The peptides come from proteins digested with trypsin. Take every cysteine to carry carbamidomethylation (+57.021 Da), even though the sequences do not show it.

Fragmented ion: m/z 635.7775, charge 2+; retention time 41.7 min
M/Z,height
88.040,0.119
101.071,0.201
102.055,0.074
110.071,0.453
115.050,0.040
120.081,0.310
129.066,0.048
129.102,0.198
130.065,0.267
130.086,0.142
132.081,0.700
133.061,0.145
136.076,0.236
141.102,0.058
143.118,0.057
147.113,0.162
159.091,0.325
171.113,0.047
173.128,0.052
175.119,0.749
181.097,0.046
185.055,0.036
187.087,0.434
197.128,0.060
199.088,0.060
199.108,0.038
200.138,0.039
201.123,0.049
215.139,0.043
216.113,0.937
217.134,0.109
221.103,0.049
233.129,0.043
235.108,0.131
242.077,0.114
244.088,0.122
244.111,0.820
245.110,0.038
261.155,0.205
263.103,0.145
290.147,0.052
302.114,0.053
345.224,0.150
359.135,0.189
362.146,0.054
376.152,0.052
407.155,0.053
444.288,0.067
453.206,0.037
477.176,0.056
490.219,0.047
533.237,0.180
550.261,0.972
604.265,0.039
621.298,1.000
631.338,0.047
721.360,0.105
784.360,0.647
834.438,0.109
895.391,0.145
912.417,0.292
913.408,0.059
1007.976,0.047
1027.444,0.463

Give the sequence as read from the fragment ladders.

With m/z 635.7775 and charge 2+, the precursor has a neutral mass of 1269.540 Da.

Take water plus a proton (19.018) as the start and read the y series from the C-terminus:
y1 175.119: +156.101 = R
y2 290.147: +115.028 = D
y3 453.206: +163.059 = Y
y4 550.261: +97.055 = P
y5 621.298: +71.037 = A
y6 784.360: +163.062 = Y
y7 912.417: +128.057 = Q
y8 1027.444: +115.027 = D
From the end of the y ladder to the whole peptide (MH+): 243.10 = maybe D + K, or D + Q, or E + N, or G + W; order not shown

With a proton (1.007) as the starting point, the b ladder from the N-terminus reads:
b2 244.111: +243.104 = maybe D + K, or D + Q, or E + N, or G + W; order not shown
b3 359.135: +115.024 = D

Together the steps give [gap 243.104]DQYAPYDR, with each open stretch written as its mass.

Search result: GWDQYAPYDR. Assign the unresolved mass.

Gap 243.104 -> GW (243.101)
Total: 1269.541 Da calculated, 1269.540 Da from the precursor.

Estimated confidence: 99%
Annotation: 175.119 [y1], 290.147 [y2], 453.206 [y3], 550.261 [y4], 621.298 [y5], 784.360 [y6], 912.417 [y7], 1027.444 [y8], 244.111 [b2], 359.135 [b3], 533.237 [y4-NH3], 604.265 [y5-NH3], 895.391 [y7-NH3], 216.113 [a2], 235.108 [internal YA], 302.114 [internal WD], 376.152 [internal PYD], 407.155 [internal DQY], 88.040 [immonium D], 101.071 [immonium Q], 136.076 [immonium Y], 159.091 [immonium W]